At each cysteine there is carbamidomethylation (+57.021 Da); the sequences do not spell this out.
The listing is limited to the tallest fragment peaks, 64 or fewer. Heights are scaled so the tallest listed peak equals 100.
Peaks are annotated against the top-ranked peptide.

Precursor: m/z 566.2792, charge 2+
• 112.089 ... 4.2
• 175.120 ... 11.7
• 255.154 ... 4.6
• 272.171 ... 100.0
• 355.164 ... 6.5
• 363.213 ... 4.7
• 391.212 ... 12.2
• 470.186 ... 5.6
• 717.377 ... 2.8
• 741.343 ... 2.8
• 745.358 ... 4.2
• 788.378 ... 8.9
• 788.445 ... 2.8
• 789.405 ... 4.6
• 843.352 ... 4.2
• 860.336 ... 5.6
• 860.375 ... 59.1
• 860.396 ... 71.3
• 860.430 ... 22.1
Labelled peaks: 175.120 = y1, 272.171 = y2, 741.343 = y6, 391.212 = b3, 745.358 = b6, 860.396 = b7, 255.154 = y2-NH3, 843.352 = b7-NH3, 363.213 = a3, 717.377 = a6, 355.164 = internal PQE, 470.186 = internal PQED, 112.089 = Imm-R-NH3
Suggested sequence: YARPQEDPR
P(correct): 99%
Could also be: none
Mods: none
Calculated monoisotopic mass: 1130.5469 Da
Share of listed intensity explained: 69%
Backbone bonds with an ion: 4 of 8
Neutral mass: 1130.544 Da
Residues the ladder does not order: Y1-R3, P4-E6

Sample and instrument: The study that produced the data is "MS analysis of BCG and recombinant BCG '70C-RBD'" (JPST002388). Sample details: organism: Mycobacterium bovis BCG; medium: Sauton medium; extract: SDS-PAGE gel band, in-gel trypsin digest. Proteins were proteolysed with trypsin. The peptides were measured on TripleTOF 5600.